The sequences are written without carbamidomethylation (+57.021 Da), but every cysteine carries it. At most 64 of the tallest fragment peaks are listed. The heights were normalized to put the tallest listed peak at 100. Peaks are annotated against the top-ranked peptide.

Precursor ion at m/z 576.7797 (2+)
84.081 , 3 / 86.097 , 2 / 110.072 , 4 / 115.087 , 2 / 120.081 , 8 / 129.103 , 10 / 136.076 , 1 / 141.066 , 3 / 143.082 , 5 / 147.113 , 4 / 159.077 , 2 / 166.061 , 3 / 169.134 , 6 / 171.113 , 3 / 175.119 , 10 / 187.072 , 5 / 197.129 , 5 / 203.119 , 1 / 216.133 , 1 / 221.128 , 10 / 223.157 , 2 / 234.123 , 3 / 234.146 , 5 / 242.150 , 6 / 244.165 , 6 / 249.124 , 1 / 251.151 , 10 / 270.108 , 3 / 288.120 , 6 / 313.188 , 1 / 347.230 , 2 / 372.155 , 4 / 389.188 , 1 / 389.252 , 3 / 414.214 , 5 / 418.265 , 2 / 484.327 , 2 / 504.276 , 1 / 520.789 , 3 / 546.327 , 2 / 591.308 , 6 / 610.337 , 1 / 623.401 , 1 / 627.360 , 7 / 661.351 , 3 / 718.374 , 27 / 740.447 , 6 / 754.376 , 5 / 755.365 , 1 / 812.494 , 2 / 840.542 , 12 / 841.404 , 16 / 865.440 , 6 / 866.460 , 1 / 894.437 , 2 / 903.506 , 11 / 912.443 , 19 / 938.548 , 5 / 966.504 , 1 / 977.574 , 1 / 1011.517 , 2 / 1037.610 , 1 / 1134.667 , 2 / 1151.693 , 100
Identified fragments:
imm. K-NH3	84.081
imm. L/I	86.097
imm. F	120.081
y1-H2O	129.103
y1	147.113
a2	159.077
b2	187.072
y2-H2O	216.133
y2	234.146
b3-H2O	270.108
b3	288.120
y3	347.230
y4	418.265
y5	546.327
y6	661.351
y7	718.374
y8	865.440
Peptide candidates:
1. ADTFGDQALSK 99%
Formula: C49H77N13O19
Monoisotopic mass: 1151.5459 Da
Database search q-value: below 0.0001
Organism: Verticillium dahliae
Measured neutral mass: 1151.545 Da
Residues the ladder does not order: A1-D2

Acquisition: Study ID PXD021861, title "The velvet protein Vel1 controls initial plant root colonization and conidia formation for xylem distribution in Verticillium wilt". Taxon: Verticillium dahliae JR2. Conditions of this sample: strain: JR2; material: mycelium; medium: potato dextrose medium; time: 72 h growth; extract: GFP-Trap affinity pull-down. Cleavage enzyme: trypsin. MS/MS acquired on Q Exactive HF. Fragment peaks have been charge-reduced to 1+ wherever their charge could be determined.